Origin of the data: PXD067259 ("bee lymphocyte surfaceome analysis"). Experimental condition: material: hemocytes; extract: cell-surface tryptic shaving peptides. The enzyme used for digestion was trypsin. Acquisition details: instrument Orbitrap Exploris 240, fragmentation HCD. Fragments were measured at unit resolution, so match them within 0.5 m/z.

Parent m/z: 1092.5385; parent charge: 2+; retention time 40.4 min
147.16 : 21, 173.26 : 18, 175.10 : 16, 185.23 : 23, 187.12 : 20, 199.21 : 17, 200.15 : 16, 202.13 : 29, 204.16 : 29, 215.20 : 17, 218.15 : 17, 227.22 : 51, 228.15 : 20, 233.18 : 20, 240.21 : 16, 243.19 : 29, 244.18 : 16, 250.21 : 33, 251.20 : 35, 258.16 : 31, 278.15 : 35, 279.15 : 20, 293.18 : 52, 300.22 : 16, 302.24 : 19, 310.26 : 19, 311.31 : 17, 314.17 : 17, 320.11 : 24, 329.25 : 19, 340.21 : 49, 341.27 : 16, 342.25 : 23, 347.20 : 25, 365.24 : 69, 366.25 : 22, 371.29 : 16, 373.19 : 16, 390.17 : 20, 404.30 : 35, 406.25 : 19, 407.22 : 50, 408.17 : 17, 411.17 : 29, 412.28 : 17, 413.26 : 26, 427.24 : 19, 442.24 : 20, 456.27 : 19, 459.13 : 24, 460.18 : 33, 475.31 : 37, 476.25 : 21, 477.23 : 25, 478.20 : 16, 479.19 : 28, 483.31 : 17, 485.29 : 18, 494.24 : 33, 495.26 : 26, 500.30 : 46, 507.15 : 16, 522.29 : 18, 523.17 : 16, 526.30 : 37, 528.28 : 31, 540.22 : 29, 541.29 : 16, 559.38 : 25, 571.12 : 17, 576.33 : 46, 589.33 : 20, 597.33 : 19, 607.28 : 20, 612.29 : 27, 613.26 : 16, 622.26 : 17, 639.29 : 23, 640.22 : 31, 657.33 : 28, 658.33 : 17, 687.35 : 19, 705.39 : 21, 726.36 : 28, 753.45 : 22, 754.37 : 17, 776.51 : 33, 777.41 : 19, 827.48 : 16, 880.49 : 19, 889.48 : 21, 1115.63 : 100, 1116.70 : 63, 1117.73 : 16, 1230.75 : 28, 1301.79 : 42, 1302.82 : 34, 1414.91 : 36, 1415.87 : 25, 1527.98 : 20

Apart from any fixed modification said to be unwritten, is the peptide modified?
No.

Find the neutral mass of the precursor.
The m/z less the proton mass (1.00728), all multiplied by 2, is 2183.062 Da.

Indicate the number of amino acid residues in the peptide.
It has 20 residues.

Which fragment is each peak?
y(11) at 1115.63, b(3) at 365.24, y(11) iso1 at 1116.70, y(6) at 576.33, a(4) at 500.30, y(13) at 1301.79, y(5) at 475.31, y(14) at 1414.91, y(4) at 404.30, b(2) at 251.20, y(13) iso1 at 1302.82, y(8) at 776.51, b(5)-NH3 at 640.22, b(4) at 528.28, y(12) at 1230.75, b(5) at 657.33, y(6)-NH3 at 559.38, b(3)-H2O at 347.20, y(14) iso1 at 1415.87, b(5)-H2O at 639.29, b(3) iso1 at 366.25, b(6)-NH3 at 753.45, y(7) at 705.39, y(9) at 889.48, y(1) at 147.16, y(15) at 1527.98, b(2)-H2O at 233.18, y(8) iso1 at 777.41, y(2) at 218.15, y(3)-NH3 at 300.22

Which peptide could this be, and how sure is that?
YSNYEIIADPEIAETASVAK (0.99)

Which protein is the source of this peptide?
Alpha-(1,6)-fucosyltransferase (552522, A0A7M7M0Y6), residues 430 to 449.

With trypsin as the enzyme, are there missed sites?
None present.

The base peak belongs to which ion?
m/z 1115.63 corresponds to y(11), i.e. the last 11 residues (PEIAETASVAK), charge 1+.